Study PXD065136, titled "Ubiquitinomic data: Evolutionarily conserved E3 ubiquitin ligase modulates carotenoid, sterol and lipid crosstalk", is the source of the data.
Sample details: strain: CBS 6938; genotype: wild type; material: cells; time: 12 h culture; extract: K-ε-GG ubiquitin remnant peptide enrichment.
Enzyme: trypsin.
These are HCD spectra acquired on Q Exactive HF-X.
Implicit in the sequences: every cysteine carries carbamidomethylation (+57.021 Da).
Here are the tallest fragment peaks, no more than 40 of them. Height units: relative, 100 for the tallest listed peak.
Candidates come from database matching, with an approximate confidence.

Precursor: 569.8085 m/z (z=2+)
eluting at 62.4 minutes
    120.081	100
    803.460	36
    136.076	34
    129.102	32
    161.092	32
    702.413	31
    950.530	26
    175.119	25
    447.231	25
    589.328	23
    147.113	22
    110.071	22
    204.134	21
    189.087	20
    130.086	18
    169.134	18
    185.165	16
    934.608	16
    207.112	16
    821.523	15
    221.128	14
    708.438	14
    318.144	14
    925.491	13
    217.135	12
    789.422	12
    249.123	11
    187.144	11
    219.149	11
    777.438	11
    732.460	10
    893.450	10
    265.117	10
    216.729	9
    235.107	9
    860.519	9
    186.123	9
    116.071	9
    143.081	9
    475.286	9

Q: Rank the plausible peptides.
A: TSFTLNTNLK - 0.99

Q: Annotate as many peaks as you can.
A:
m/z 147.113: y1+
m/z 475.286: y4+
m/z 589.328: y5+
m/z 702.413: y6+
m/z 803.460: y7+
m/z 950.530: y8+
m/z 189.087: b2+
m/z 129.102: y1-H2O+
m/z 130.086: y1-NH3+
m/z 318.144: b3-H2O+
m/z 161.092: a2+
m/z 207.112: int. SF-CO
m/z 221.128: int. FT-CO
m/z 235.107: int. SF
m/z 249.123: int. FT
m/z 120.081: immonium F

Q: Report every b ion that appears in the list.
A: b2.